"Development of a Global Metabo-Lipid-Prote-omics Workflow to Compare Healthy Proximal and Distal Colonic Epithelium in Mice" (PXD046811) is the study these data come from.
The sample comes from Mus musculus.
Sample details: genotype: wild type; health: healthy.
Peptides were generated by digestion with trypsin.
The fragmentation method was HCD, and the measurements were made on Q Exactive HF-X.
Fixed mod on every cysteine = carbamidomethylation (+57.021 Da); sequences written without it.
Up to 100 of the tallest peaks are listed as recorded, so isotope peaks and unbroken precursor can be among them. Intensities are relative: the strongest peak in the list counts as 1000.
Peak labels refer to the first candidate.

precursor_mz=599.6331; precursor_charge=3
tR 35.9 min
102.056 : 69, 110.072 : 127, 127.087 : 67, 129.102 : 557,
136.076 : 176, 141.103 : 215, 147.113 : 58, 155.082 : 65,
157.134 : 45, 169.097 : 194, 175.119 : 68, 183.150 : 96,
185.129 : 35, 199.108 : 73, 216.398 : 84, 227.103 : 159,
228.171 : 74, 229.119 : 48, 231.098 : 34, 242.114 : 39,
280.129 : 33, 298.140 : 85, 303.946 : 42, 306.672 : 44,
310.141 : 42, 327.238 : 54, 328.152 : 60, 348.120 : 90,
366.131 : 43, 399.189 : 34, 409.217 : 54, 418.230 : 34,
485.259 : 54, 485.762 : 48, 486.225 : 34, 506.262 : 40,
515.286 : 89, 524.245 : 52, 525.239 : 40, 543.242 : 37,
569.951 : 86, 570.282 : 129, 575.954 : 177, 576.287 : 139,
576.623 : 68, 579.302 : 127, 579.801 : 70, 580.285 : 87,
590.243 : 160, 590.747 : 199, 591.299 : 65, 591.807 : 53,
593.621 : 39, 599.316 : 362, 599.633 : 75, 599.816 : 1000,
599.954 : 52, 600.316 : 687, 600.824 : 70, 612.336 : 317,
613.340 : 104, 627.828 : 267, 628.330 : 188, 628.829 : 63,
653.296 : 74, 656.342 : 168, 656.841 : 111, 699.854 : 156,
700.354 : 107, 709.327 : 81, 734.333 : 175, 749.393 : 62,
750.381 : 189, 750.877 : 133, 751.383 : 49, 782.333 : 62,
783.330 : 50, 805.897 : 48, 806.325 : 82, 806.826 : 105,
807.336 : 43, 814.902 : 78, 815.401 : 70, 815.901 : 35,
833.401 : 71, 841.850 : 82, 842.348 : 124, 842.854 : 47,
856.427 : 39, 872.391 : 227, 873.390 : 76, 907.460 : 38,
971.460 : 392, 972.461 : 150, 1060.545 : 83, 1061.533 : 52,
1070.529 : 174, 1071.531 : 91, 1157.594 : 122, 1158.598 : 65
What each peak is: 102.056 Imm-E; 110.072 Imm-H; 129.102 y1-H2O; 141.103 a2; 147.113 y1; 169.097 b2; 242.114 int(SGP); 280.129 b3-H2O; 298.140 b3; 306.672 y6^2; 310.141 int(PET-H2O); 328.152 int(PET); 399.189 b4; 418.230 y4; 486.225 b5; 506.262 int(PPPVD); 515.286 y5; 543.242 b6; 575.954 y17^3; 576.287 y17^3 M+1; 576.623 y17^3 M+2; 579.302 y11^2; 579.801 y11^2 M+1; 599.633 precursor^3; 612.336 y6; 613.340 y6 M+1; 627.828 y12^2; 628.330 y12^2 M+1; 628.829 y12^2 M+2; 656.342 y13^2; 656.841 y13^2 M+1; 699.854 y14^2; 700.354 y14^2 M+1; 749.393 y7; 750.381 y15^2; 750.877 y15^2 M+1; 751.383 y15^2 M+2; 805.897 y16-H2O^2; 814.902 y16^2; 815.401 y16^2 M+1; 815.901 y16^2 M+2; 1060.545 y10; 1157.594 y11; 1158.598 y11 M+1
Call: APETSGPPPVDHPPPSSK
How sure: confident, 99%
Modifications: none; Monoisotopic mass: 1795.8741 Da; Mass error: +1.9 ppm; Bond coverage: 13 of 17; From protein: Steroid receptor RNA activator 1 (Sra1, Q80VJ2); Protein's organism: Mus musculus; Measured neutral mass: 1795.877 Da
Apparently also in the isolation window: KVVYENAYGR (2+), giving 175.119 y1; 228.171 b2; 327.238 b3; 580.285 y5; 709.327 y6; 872.391 y7; 971.460 y8; 1070.529 y9